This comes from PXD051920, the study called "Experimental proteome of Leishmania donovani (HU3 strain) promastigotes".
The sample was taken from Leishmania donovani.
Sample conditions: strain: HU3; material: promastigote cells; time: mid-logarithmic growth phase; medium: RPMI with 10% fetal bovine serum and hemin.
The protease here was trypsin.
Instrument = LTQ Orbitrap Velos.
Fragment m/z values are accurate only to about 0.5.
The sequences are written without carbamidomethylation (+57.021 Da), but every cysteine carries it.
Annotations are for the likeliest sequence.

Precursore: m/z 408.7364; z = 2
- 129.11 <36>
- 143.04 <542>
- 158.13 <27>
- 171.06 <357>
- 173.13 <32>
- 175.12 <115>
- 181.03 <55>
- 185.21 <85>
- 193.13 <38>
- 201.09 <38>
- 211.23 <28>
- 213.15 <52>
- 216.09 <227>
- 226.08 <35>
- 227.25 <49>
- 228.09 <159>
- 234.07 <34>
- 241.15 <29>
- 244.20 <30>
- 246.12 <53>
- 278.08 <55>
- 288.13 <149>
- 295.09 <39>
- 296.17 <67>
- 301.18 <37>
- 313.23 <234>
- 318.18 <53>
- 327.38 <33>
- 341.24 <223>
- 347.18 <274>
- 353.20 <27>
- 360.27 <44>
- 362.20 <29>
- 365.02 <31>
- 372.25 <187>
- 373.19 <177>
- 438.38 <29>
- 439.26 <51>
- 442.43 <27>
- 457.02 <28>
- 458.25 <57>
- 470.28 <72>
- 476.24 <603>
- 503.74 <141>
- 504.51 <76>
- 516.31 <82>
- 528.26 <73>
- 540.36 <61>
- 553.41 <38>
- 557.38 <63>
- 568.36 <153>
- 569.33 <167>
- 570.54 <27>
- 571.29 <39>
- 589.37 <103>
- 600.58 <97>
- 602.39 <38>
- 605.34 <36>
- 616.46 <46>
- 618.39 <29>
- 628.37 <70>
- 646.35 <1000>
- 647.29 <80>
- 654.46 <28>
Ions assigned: 175.12 y(1), 246.12 y(2), 347.18 y(3), 476.24 y(4), 589.37 y(5), 646.35 y(6), 171.06 b(2), 228.09 b(3), 341.24 b(4), 470.28 b(5), 158.13 y(1)-NH3, 458.25 y(4)-H2O, 628.37 y(6)-H2O, 143.04 a(2), 313.23 a(4), 647.29 y(6) isotope
Call: GIGLETAR [secure, 99%]
Elemental formula: C34H61N11O12
Error: +9.9 ppm
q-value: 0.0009
Protein: Short chain dehydrogenase family protein (CGC20_0405, A0A3Q8IIU6)
Observed mass: 815.458 Da
Order not fixed by the main ion series: G1-I2